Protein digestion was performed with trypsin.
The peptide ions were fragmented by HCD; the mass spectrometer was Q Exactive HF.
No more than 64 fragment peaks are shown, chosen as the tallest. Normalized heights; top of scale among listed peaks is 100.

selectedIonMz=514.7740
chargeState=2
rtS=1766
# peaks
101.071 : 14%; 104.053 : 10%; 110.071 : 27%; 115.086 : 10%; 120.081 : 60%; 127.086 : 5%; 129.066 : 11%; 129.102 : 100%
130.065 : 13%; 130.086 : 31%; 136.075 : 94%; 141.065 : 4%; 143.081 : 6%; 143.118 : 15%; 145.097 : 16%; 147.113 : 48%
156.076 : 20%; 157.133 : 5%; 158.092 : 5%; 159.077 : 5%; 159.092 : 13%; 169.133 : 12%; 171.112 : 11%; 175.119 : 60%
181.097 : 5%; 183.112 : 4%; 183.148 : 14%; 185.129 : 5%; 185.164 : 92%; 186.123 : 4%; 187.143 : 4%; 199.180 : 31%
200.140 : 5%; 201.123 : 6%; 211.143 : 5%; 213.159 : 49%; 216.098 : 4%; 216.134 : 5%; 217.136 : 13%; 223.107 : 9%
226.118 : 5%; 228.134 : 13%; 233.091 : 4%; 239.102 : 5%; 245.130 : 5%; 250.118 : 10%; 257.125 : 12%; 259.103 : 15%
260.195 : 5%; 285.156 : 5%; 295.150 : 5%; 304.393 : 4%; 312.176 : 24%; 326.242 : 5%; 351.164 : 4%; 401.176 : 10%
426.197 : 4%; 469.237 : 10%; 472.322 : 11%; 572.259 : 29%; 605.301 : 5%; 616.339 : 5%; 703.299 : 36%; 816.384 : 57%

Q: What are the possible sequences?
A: LVLMMEHR, probability 0.99

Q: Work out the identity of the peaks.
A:
a2: 185.164
y1: 175.119
y6: 816.384
b2: 213.159
y5: 703.299
y4: 572.259
H immonium: 110.071
y2: 312.176
M immonium: 104.053
y1-NH3: 158.092
b3: 326.242
y2-NH3: 295.150